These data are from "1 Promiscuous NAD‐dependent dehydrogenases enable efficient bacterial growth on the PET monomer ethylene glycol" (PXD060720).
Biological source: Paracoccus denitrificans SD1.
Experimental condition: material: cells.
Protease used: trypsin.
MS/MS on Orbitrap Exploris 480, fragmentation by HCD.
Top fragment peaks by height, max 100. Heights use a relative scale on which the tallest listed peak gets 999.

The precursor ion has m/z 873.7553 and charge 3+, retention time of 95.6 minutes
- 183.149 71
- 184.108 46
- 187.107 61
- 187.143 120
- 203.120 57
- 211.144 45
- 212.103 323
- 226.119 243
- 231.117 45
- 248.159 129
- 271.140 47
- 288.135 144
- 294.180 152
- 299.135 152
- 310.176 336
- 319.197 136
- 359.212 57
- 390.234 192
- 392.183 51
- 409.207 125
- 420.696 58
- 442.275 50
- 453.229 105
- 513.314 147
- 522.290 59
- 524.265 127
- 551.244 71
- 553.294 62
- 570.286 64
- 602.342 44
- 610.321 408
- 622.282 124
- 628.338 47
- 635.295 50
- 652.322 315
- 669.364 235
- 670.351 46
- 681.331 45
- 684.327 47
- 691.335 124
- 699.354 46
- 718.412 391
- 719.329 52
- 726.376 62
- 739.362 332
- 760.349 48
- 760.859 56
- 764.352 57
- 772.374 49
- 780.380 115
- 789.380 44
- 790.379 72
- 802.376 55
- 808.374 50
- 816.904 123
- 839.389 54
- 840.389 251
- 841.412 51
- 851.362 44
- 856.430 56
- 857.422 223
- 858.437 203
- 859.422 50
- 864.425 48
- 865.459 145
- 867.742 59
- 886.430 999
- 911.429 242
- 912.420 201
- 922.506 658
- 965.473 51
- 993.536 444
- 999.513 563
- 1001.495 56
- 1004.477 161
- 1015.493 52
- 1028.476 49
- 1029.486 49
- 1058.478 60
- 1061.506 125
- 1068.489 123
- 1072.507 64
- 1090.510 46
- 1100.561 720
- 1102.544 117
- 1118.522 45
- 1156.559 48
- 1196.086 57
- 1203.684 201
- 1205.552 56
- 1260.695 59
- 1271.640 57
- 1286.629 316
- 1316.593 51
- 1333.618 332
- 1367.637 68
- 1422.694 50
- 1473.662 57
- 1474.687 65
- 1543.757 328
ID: DKGPTAVGMFGSGQWTIFEGYAATK
How sure: very strong
Modified residues: none | Explained intensity: 45% | Bonds covered: 17 of 24 | Measured neutral mass: 2618.244 Da | Order taken from the database: D1-A6, S12-G13, T24-K25
Identified fragments: 187.107 y4-17^2+ | 226.119 b2-18 | 248.159 y2 | 288.135 internal WT | 319.197 y3 | 390.234 y4 | 420.696 b9-17^2+ | 553.294 y5 | 570.286 b6 | 610.321 y6 | 652.322 b7-17 | 669.364 b7 | 726.376 b8 | 739.362 y7 | 760.349 b15^2+ | 840.389 b9-17 | 857.422 b9 | 867.742 precursor-18^3+ | 886.430 y8 | 999.513 y9 | 1004.477 b10 | 1061.506 b11 | 1100.561 y10 | 1205.552 b13 | 1286.629 y11 | 1316.593 b14-17 | 1333.618 b14